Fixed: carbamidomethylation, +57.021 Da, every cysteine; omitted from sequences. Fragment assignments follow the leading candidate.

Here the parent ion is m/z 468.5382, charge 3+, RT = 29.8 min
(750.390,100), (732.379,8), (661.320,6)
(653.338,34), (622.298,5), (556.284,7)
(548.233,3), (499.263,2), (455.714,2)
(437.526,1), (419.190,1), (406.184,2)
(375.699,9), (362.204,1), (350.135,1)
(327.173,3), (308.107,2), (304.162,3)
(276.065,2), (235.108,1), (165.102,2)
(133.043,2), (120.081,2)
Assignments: imm(F) (120.081), imm(C(cam)) (133.043), internal FC (308.107), y6++ (327.173), internal SDF (350.135), y3+ (362.204), y7++ (375.699), internal PGHN (406.184), y8++ (455.714), y4+ (499.263), y5+ (556.284), y6+ (653.338), y7-H2O+ (732.379), y7+ (750.390)
Potential peptides:
#1 GSSDFCPPGHNTK (confidence 99%)
Mods: only the fixed ones | Chemical formula: C58H86N18O21S | Calculated mass: 1402.5936 Da | Mass error: -0.6 ppm | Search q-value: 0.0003 | Source protein: Decorin (DCN, P07585) | Neutral mass: 1402.593 Da | Residues whose order the peaks leave open: G1-F5, N11-K13

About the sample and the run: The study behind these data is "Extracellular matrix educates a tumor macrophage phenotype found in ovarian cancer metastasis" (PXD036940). The biological source of the sample is Homo sapiens. Recorded for this sample: clinical group: ovarian cancer metastasis; extract: ECM enrichment, urea solubilization, trypsin digest. Proteins were subjected to digestion with trypsin. Instrument | Q Exactive.